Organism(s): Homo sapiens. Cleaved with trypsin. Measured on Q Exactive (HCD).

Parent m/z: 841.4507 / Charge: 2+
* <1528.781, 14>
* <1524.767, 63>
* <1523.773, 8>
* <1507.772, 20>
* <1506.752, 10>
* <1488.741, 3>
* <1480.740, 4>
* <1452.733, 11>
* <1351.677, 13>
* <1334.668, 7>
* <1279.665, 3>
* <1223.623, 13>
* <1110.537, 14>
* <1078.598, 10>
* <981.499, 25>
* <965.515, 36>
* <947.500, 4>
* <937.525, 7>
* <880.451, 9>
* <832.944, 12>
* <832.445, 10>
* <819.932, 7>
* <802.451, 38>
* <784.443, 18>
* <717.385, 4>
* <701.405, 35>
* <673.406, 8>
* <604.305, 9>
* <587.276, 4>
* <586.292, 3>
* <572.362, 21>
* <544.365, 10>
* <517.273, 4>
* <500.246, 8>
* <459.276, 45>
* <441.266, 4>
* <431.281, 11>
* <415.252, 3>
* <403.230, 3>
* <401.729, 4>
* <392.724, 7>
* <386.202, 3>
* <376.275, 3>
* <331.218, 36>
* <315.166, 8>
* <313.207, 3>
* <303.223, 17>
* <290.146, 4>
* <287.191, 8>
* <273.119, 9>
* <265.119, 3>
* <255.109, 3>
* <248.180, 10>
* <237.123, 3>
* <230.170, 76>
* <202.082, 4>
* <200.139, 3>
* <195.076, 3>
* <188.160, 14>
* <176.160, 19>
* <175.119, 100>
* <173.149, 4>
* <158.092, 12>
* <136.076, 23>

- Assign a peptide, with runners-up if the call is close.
  [TMT6plex]-TQLETYISNLDR
How sure: confident, 99%

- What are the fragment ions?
  y1 (175.119), y2 (290.146), y3 (403.230), y4 (517.273), y5 (604.305), y6 (717.385), y7 (880.451), y8 (981.499), y9 (1110.537), y10 (1223.623), y11 (1351.677), b1 (331.218), b2 (459.276), b3 (572.362), b4 (701.405), b5 (802.451), b6 (965.515), b7 (1078.598), b9 (1279.665), b11 (1507.772), y1-17 (158.092), y2-17 (273.119), y3-17 (386.202), y4-17 (500.246), y5-18 (586.292), y5-17 (587.276), y11-17 (1334.668), b2-18 (441.266), b5-18 (784.443), b6-18 (947.500), a1 (303.223), a2 (431.281), a3 (544.365), a4 (673.406), a6 (937.525), precursor-18^2 (832.445), precursor-17^2 (832.944), SN internal (202.082), TY-28 internal (237.123), TY internal (265.119), ISN internal (315.166), immonium Y (136.076), whole tag (230.170)

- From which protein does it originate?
  Polypeptide N-acetylgalactosaminyltransferase 4 (GALNT4, Q8N4A0), residues 184 to 195.

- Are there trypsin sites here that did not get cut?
  Missed sites: 0.

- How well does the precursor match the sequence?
  The m/z calculates to 841.4516, so the error is -1.0 ppm.

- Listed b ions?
  b1, b2, b3, b4, b5, b6, b7, b9 and b11.